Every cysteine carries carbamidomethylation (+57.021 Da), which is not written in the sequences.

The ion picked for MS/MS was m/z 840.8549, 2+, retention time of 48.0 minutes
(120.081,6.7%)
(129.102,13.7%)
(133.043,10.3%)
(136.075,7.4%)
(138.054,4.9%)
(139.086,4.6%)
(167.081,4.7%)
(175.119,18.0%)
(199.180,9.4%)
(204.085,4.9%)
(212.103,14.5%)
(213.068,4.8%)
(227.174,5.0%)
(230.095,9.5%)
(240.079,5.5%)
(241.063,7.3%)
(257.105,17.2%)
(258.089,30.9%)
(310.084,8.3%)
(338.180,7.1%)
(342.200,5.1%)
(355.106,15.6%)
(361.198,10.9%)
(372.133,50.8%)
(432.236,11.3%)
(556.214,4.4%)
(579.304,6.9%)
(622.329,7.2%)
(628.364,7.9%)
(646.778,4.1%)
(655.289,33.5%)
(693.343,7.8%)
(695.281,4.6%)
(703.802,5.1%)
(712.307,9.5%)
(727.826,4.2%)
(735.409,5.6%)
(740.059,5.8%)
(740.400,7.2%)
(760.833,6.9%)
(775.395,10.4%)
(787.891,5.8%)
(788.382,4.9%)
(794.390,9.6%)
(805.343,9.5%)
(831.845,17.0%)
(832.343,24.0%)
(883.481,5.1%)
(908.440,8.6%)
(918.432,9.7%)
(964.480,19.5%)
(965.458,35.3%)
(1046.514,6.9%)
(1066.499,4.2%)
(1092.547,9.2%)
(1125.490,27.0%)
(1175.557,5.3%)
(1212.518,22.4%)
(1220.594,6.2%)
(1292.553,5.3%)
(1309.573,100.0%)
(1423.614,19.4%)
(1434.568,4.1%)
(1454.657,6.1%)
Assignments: 1309.57 [y11], 372.13 [b3], 965.46 [y8], 655.29 [y11 2+], 258.09 [b2], 1125.49 [y9], 832.34 [precursor-NH3 2+], 1212.52 [y10], 1423.61 [y12], 175.12 [y1], 831.85 [precursor-H2O 2+], 355.11 [b3-NH3], 212.10 [int. PN], 432.24 [y3], 361.20 [y2], 133.04 [a1], 794.39 [y6], 230.10 [a2], 712.31 [y12 2+], 908.44 [y7], 693.34 [y5], 760.83 [y13 2+], 579.30 [y4], 120.08 [imm. F], 240.08 [b2-H2O], 1292.55 [y11-NH3], 703.80 [y12-NH3 2+], 556.21 [b5], 646.78 [y11-NH3 2+]
Proposed peptide: CPNPSCGNTNFAWR
Confidence in the match: 99%
Lower-ranked matches: none found
Calculated mass: 1679.6933 Da | Share of listed intensity explained: 68% | Observed mass: 1679.695 Da

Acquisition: Sampled organism(s): Nasonia vitripennis. The protease here was trypsin. The spectra were recorded on Q Exactive HF.